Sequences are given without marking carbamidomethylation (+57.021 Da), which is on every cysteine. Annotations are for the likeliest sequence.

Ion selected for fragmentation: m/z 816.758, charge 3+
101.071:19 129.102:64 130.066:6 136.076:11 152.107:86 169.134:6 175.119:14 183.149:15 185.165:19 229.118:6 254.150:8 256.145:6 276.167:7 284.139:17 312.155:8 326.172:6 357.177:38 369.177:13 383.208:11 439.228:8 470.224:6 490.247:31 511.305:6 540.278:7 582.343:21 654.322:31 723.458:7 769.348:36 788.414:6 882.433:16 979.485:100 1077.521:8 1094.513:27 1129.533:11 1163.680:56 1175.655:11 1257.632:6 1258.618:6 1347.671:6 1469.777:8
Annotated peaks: 979.485 is y8+; 769.348 is y6+; 654.322 is y5+; 490.247 is y8++; 1094.513 is y9+; 185.165 is a2+; 284.139 is PW internal; 882.433 is y7+; 175.119 is y1+; 369.177 is GK[+68.0262]D internal; 136.076 is immonium Y; 383.208 is PWV internal; 254.150 is GK[+68.0262] internal; 312.155 is K[+68.0262]D internal; 1469.777 is b13+; 439.228 is y3+; 540.278 is y4+; 276.167 is y2+; 723.458 is b6+; 256.145 is PW-CO internal; 229.118 is LD internal; 511.305 is VKPW internal; 470.224 is TGK[+68.0262]D internal; 326.172 is DPL internal
Candidate: LVKPWVGGYTGK[+68.0262]DPLDNTYTR [0.99]
Modifications: crotonylation on K12
Calculated monoisotopic mass: 2447.2485 Da
Matched intensity: 53%
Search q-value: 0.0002
Protein match: Periplasmic oligopeptide-binding protein OppA (oppA, P23843)

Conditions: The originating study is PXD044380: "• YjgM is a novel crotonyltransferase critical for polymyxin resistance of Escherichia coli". Taxon: Escherichia coli. The study asks whether lysine crotonylation occurs in Escherichia coli and how the crotonyltransferase YjgM affects polymyxin resistance through crotonylation of PmrA. Crotonylated peptides were enriched from whole-cell protein digests and analysed by LC-MS/MS. Only one wild-type run is deposited here. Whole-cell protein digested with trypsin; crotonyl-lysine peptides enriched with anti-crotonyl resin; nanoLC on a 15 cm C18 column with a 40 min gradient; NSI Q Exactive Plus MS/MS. Sample conditions: material: whole-cell protein; genotype: wild type; extract: crotonyl-lysine peptide enrichment. The digest was prepared with trypsin. For these spectra the fragmentation method was HCD.